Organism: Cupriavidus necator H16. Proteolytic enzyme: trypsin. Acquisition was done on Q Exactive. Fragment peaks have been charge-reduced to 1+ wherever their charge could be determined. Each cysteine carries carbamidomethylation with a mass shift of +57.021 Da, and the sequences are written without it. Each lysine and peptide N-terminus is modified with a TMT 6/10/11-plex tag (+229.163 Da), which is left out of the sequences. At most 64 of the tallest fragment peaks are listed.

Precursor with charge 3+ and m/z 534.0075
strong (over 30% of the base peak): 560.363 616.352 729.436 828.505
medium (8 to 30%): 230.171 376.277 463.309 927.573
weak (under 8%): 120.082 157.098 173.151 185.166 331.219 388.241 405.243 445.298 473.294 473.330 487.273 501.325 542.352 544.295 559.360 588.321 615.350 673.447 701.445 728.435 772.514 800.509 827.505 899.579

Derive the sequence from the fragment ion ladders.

Precursor record: m/z 534.0075 | charge 3+ | neutral mass 1599.001 Da.

From a start of water plus a proton (19.018), the y ions read from the C-terminal end:
y1 376.277: +357.259 = K(+229.16)
y2 463.309: +87.032 = S
y3 560.363: +97.054 = P
y4 673.447: +113.084 = L/I
y5 772.514: +99.067 = V
Delta mass, final y ion to intact peptide (MH+): 827.49 = a stretch of undetermined residues

Take a proton (1.007) as the start and read the b series from the N-terminus:
b1 331.219: +330.212 = T with the terminal +229.16
b2 388.241: +57.022 = G
b3 501.325: +113.084 = L/I
b4 616.352: +115.027 = D
b5 729.436: +113.084 = L/I
b6 828.505: +99.069 = V
b7 927.573: +99.068 = V

With a calculated mass of 1599.001 Da, TGLDLVVIPSK is the matched peptide. The masses do not tell L from I, so that choice is not read from the ladders.

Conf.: almost certain
Annotated peaks: 376.277 (y1+); 463.309 (y2+); 560.363 (y3+); 673.447 (y4+); 772.514 (y5+); 331.219 (b1+); 388.241 (b2+); 501.325 (b3+); 616.352 (b4+); 729.436 (b5+); 828.505 (b6+); 927.573 (b7+); 445.298 (y2-H2O+); 542.352 (y3-H2O+); 473.330 (a3+); 701.445 (a5+); 899.579 (a7+); 800.509 (prec++); 230.171 (whole tag)